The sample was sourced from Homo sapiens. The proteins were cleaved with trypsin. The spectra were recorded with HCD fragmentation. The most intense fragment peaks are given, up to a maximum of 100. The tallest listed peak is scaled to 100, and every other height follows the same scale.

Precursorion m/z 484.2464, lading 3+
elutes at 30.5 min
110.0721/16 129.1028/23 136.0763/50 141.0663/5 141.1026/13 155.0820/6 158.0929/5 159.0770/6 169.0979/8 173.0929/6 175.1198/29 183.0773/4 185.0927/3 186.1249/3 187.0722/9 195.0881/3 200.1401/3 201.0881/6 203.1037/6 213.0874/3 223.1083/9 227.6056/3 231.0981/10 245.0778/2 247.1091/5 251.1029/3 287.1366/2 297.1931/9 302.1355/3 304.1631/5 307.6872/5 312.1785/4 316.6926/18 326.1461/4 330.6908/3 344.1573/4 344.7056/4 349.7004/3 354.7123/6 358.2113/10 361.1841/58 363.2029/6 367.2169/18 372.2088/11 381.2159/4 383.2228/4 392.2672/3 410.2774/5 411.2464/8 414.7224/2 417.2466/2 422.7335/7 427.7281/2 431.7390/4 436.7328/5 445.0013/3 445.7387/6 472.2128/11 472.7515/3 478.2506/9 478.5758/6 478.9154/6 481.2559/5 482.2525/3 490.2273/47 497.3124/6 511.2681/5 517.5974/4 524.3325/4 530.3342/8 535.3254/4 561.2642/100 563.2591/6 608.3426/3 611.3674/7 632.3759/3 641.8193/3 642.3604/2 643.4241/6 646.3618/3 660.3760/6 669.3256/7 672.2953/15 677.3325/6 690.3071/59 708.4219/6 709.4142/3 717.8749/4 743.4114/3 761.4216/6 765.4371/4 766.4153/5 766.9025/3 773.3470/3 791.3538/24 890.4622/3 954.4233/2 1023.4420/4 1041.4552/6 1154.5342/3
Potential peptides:
1. PAKLSYTEAEGER, 99%
PTMs: none
Elemental formula: C62H99N17O23
Calculated mass: 1449.7100 Da
Cleavages seen: 12 of 12
Taxon: Homo sapiens
Neutral mass: 1449.717 Da
Stretches of unproven order: none
Marked peaks: 136.0763 -> imm(Y) | 141.1026 -> a2 | 158.0929 -> y1-NH3 | 159.0770 -> internal-EG-CO | 169.0979 -> b2 | 173.0929 -> internal-EA-CO | 175.1198 -> y1 | 183.0773 -> internal-EA-H2O | 187.0722 -> internal-EG | 200.1401 -> internal-AK | 201.0881 -> internal-EA | 203.1037 -> internal-TE-CO | 213.0874 -> internal-TE-H2O | 223.1083 -> internal-SY-CO | 231.0981 -> internal-TE | 251.1029 -> internal-SY | 287.1366 -> y2-NH3 | 297.1931 -> b3 | 302.1355 -> internal-TEA | 304.1631 -> y2 | 330.6908 -> b6++ | 344.1573 -> y3-NH3 | 361.1841 -> y3 | 372.2088 -> b7-H2O++ | 381.2159 -> b7++ | 392.2672 -> b4-H2O | 410.2774 -> b4 | 436.7328 -> b8-H2O++ | 445.7387 -> b8++ | 472.2128 -> y4-H2O | 478.5758 -> precursor-NH3+++ | 481.2559 -> b9++ | 490.2273 -> y4 | 497.3124 -> b5 | 561.2642 -> y5 | 632.3759 -> a6 | 641.8193 -> y11++ | 642.3604 -> b6-H2O | 660.3760 -> b6 | 672.2953 -> y6-H2O | 677.3325 -> y12++ | 690.3071 -> y6 | 743.4114 -> b7-H2O | 761.4216 -> b7 | 773.3470 -> y7-H2O | 791.3538 -> y7 | 890.4622 -> b8 | 954.4233 -> y8 | 1023.4420 -> y9-H2O | 1041.4552 -> y9 | 1154.5342 -> y10